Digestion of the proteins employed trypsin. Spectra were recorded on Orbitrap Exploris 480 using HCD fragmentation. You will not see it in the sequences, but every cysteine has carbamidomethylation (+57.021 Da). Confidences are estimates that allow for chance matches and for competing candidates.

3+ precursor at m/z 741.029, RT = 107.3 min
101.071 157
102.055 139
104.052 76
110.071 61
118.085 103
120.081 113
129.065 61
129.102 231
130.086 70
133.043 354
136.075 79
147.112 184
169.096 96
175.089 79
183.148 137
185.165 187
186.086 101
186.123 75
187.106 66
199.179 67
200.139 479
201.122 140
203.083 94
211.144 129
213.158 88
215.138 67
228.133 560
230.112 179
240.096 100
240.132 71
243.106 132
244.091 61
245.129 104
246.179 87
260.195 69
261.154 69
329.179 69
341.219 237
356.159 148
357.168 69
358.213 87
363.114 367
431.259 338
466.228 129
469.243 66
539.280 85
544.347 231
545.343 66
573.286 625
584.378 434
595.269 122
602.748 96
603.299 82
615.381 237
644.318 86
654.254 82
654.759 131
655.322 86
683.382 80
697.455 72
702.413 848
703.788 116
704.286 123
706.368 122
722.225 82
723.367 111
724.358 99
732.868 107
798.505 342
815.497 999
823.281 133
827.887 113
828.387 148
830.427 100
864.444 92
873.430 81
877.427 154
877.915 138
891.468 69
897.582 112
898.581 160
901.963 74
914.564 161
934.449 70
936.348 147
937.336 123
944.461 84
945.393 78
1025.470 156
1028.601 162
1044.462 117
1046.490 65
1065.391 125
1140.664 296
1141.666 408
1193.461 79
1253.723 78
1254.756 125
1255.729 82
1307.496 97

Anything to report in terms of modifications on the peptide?
Yes - oxidation on M6.

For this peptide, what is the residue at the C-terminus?
Residue: lysine (K).

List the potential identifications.
MACPDM(+15.99)TLEQNVLSALGQVK, probability 0.99

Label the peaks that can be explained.
147.11 [y1], 246.18 [y2], 431.26 [y4], 544.35 [y5], 615.38 [y6], 702.41 [y7], 815.50 [y8], 914.56 [y9], 1028.60 [y10], 203.08 [b2], 363.11 [b3], 722.23 [b6], 823.28 [b7], 936.35 [b8], 1065.39 [b9], 1193.46 [b10], 1307.50 [b11], 129.10 [y1-H2O], 130.09 [y1-NH3], 175.09 [a2], 329.18 [internal-SALG], 101.07 [Q immonium], 102.06 [E immonium], 104.05 [M immonium], 133.04 [C(cam) immonium]
Probably mixed in: NLIDQVTIPAGVLK (2+), giving 228.13 [b2], 260.20 [y2], 341.22 [b3], 584.38 [y6], 697.46 [y7], 798.51 [y8], 1140.66 [y11]